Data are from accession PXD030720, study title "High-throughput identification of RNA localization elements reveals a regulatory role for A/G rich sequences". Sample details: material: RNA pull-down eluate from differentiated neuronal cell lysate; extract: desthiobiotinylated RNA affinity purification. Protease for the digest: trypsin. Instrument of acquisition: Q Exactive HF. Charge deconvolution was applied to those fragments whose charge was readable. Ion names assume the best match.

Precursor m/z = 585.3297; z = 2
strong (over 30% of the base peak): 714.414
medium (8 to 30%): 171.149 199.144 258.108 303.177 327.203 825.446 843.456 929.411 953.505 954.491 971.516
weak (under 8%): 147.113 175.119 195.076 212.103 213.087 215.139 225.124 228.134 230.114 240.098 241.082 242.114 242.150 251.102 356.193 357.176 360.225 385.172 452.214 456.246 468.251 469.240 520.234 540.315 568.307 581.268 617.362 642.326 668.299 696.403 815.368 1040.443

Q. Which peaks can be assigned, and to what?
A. y1 +K = 147.113; y3 +NV = 360.225; y6 +GSL = 617.362; y7 +P = 714.414; y8 +E = 843.456; y9 +Q = 971.516; b2 +VV = 199.144; b3 +Q = 327.203; b4 +E = 456.246; y7-H2O = 696.403; y8-H2O = 825.446; y9-H2O = 953.505; y9-NH3 = 954.491; a2 = 171.149; int VQ = 228.134; int QE-CO = 230.114; int QE-H2O = 240.098; int PGS = 242.114; int QE = 258.108; int VQE = 357.176; int PGSLN = 469.240; int PGSLNV = 568.307

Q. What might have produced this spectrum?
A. VVQEPGSLNVK
Reliability: secure, 99%